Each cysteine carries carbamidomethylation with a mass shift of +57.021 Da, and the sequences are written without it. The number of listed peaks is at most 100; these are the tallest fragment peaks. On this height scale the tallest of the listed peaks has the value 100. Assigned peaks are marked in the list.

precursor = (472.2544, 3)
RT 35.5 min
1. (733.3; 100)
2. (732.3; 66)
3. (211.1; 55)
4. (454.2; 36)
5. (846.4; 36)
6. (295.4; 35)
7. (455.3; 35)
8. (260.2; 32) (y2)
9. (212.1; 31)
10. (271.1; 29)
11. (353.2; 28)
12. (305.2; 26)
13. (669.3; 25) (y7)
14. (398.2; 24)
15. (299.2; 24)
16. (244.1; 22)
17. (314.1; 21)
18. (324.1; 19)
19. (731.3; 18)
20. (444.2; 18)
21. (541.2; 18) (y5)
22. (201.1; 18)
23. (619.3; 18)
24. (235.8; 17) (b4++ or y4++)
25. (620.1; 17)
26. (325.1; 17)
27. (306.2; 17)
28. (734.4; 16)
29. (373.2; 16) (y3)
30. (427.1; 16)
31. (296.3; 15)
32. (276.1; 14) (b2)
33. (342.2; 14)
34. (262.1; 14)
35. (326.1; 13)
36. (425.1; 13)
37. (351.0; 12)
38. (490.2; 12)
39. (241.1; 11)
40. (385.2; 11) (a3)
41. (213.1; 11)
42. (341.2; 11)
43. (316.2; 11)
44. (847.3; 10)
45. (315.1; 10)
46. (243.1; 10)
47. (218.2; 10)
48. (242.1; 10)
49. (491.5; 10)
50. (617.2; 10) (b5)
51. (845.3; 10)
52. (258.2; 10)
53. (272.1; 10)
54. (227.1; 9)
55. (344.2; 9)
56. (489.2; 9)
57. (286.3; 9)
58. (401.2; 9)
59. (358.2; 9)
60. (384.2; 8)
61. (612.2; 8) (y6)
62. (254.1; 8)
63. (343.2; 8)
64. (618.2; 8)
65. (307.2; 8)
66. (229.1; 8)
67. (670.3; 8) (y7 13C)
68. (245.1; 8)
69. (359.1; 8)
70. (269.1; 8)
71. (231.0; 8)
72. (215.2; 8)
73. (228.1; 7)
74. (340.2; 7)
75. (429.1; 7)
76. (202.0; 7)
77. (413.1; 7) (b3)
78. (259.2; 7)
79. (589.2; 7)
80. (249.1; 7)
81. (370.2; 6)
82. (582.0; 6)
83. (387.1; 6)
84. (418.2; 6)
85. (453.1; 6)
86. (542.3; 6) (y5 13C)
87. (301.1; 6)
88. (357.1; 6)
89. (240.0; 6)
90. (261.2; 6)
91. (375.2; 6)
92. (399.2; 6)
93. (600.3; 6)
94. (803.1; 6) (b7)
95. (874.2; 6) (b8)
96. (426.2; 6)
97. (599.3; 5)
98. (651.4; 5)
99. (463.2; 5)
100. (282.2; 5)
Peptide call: FQHGFEGAAPILK
Match confidence: 90%
PTMs: none | Elemental formula: C67H99N17O17 | Monoisotopic mass: 1413.7405 Da | Share of listed intensity explained: 13% | Bond coverage: 8 of 12 | Organism: Bacillus subtilis | Observed mass: 1413.741 Da

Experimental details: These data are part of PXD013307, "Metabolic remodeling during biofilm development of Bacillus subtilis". The sample derives from Bacillus subtilis subsp. subtilis NCIB 3610 = ATCC 6051 = DSM 10. enzyme=trypsin. How were the ions fragmented? By HCD. The fragment scans are low resolution (about ±0.5 m/z).